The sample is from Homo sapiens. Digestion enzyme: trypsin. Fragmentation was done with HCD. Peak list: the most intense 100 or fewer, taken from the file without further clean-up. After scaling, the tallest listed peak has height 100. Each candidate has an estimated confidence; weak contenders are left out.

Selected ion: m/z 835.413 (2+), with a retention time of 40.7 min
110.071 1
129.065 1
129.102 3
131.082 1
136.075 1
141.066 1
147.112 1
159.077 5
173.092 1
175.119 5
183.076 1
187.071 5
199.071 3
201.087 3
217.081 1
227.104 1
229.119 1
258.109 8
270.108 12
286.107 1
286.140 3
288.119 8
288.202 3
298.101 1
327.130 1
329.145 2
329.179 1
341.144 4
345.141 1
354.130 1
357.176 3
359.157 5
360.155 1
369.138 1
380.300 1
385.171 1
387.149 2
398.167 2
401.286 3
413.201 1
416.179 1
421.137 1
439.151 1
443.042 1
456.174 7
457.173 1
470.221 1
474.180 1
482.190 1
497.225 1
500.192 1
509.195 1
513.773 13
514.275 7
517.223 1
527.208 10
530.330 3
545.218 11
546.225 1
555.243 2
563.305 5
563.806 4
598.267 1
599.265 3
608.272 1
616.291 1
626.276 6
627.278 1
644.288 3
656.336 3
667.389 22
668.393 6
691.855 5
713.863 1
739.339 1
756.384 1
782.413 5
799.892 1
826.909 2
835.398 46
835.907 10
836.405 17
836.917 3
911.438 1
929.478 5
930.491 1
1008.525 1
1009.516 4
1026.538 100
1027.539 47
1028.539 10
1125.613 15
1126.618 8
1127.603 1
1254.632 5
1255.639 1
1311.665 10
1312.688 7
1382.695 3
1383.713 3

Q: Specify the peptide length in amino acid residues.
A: 15 amino acid residues.

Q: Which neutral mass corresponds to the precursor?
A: From (m/z − 1.00728) × 2 we get 1668.811 Da.

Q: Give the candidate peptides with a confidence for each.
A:
- ASEAGEVPFN[Deamidated]HEILR [secure, 99%]

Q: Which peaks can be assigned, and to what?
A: 175.119 is y1; 288.202 is y2; 401.286 is y3; 530.330 is y4; 667.389 is y5; 782.413 is y6; 929.478 is y7; 1026.538 is y8; 513.773 is y8 2+; 1125.613 is y9; 563.305 is y9 2+; 1254.632 is y10; 1311.665 is y11; 656.336 is y11 2+; 1382.695 is y12; 691.855 is y12 2+; 756.384 is y13 2+; 799.892 is y14 2+; 159.077 is b2; 288.119 is b3; 359.157 is b4; 416.179 is b5; 545.218 is b6; 644.288 is b7; 1008.525 is y8-H2O; 1009.516 is y8-NH3; 141.066 is b2-H2O; 270.108 is b3-H2O; 341.144 is b4-H2O; 398.167 is b5-H2O; 527.208 is b6-H2O; 626.276 is b7-H2O; 131.082 is a2; 517.223 is a6; 616.291 is a7; 129.065 is internal AG; 173.092 is internal EA-CO; 183.076 is internal EA-H2O; 187.071 is internal GE; 199.071 is internal SE-H2O; 201.087 is internal EA; 217.081 is internal SE; 229.119 is internal EV; 258.109 is internal EAG; 286.140 is internal GEV; 345.141 is internal SEAG; 357.176 is internal AGEV; 360.155 is internal PFN[Deamidated]; 387.149 is internal EAGE; 739.339 is internal PFN[Deamidated]HEI; 110.071 is H immonium; 514.275 is y8 2+ isotope; 546.225 is b6 isotope; 563.806 is y9 2+ isotope; 627.278 is b7-H2O isotope; 668.393 is y5 isotope; 1027.539 is y8 isotope; 1028.539 is y8 2nd isotope; 1126.618 is y9 isotope; 1255.639 is y10 isotope

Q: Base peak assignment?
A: The peak at m/z 1026.538 belongs to y8, i.e. the last 8 residues (PFNHEILR), charge 1+.

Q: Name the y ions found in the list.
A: y1, y2, y3, y4, y5, y6, y7, y8, y9, y10, y11, y12, y13 and y14.